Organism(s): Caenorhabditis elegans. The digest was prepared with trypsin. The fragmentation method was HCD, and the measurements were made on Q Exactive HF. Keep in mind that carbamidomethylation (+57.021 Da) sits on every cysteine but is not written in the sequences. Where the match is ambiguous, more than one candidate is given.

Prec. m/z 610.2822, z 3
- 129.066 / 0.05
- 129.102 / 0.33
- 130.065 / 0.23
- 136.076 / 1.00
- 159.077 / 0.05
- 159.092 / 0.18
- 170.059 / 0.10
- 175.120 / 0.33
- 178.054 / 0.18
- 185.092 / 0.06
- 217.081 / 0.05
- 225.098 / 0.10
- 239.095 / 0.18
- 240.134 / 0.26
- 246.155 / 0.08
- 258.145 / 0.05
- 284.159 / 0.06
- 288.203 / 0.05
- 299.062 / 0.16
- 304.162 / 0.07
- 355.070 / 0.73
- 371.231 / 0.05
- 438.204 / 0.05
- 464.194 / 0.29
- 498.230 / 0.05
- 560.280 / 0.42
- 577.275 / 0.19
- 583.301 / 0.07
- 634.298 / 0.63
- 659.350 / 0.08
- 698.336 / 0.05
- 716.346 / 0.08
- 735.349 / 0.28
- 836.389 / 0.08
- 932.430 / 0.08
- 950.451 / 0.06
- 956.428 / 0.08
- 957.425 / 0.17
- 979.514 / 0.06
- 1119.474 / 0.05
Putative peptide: EKIETDYGGTTGLCER [99%]
Modified residues: only the fixed ones; Chemical formula: C75H121N21O30S; Precursor mass error: -3.3 ppm; Bond coverage: 11 of 15; Organism: Caenorhabditis elegans
Peak identities: 136.076 (immonium Y) | 159.077 (internal GT) | 175.120 (y1) | 217.081 (internal TD) | 240.134 (b2-H2O) | 258.145 (b2) | 304.162 (y2) | 371.231 (b3) | 438.204 (y8-H2O^2) | 464.194 (y3) | 577.275 (y4) | 583.301 (b5-H2O) | 634.298 (y5) | 698.336 (b6-H2O) | 716.346 (b6) | 735.349 (y6) | 836.389 (y7) | 932.430 (y9-H2O) | 950.451 (y9)